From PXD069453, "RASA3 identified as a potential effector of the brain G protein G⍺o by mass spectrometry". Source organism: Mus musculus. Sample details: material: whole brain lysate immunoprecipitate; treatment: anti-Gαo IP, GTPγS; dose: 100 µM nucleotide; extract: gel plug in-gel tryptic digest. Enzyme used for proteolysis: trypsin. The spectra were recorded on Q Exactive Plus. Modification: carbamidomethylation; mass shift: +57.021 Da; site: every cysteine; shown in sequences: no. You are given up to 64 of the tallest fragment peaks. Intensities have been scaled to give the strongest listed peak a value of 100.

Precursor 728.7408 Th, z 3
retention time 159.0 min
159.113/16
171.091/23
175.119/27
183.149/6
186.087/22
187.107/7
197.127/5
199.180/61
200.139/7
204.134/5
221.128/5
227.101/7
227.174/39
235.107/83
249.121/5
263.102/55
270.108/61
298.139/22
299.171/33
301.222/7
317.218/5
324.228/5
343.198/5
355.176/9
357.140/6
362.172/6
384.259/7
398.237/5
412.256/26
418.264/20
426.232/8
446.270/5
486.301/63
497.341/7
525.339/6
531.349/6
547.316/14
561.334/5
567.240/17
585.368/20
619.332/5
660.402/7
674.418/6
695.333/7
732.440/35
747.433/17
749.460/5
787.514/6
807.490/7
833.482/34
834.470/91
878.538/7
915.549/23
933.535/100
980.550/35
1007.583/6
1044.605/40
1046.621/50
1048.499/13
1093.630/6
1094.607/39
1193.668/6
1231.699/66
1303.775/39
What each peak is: {"175.119": "y1+ +R", "486.301": "y4+ +PTL", "585.368": "y5+ +V", "732.440": "y6+ +F", "833.482": "y7+ +T", "980.550": "y8+ +F", "1093.630": "y9+ +I", "547.316": "y9++", "1303.775": "y11+ +PL", "187.107": "b2+ +VS", "159.113": "a2+", "270.108": "internal-PGD", "298.139": "internal-PEA", "324.228": "internal-PLI", "357.140": "internal-SPGD", "426.232": "internal-PEAK", "567.240": "internal-PGDPEA"}
Putative IDs: {"VSPGDPEAKPLIFTFVPTLR": 0.90}
PTMs: none; Formula: C103H162N24O28; Monoisotopic mass: 2183.1990 Da; Mass error: +0.7 ppm; Matched intensity: 30%; Backbone bonds with an ion: 9 of 19; Source protein: Muscular LMNA-interacting protein (Mlip, Q5FW52); Protein positions: 16-35; Organism: Mus musculus; Measured neutral mass: 2183.201 Da